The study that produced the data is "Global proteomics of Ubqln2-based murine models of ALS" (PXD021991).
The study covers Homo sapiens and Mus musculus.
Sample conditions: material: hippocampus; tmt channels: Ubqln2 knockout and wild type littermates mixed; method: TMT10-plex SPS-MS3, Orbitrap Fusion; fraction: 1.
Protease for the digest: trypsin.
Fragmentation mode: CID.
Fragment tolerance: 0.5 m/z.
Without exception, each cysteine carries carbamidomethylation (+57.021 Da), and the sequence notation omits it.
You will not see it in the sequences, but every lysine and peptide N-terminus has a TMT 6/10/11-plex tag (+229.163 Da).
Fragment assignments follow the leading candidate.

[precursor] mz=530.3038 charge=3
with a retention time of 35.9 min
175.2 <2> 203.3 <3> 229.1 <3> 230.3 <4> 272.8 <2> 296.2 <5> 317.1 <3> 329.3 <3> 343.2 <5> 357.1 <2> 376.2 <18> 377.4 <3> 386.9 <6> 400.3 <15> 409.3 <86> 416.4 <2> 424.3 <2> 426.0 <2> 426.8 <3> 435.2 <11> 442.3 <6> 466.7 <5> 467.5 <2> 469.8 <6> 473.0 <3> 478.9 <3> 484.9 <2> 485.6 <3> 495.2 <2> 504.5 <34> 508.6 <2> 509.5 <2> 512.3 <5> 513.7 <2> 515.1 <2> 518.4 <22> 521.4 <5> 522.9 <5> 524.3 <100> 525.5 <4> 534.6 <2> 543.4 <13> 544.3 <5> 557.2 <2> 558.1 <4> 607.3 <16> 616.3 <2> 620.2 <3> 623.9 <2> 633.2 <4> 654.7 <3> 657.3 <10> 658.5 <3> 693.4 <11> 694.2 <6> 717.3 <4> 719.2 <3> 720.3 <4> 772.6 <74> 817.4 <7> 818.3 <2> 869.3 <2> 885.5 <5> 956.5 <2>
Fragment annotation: prec-18^3+ = 524.3; y5^2+ = 409.3; b5 = 772.6; y2 = 504.5; y1 = 376.2; b9^2+ = 607.3; y5-18^2+ = 400.3; b8^2+ = 543.4; b6^2+ = 435.2; b4 = 657.3; y5 = 817.4; y6^2+ = 466.7; y4 = 720.3; y3 = 633.2; y5 iso1 = 818.3; b7 = 956.5
Best hit: SVQIDPSEQK (confidence 0.99)
Formula: C63[13C]8H119N15[15N]2O23
Monoisotopic mass: 1587.8874 Da
Precursor mass error: +1.4 ppm
Explained intensity: 69%
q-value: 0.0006
Order not shown by the fragments: S1-I4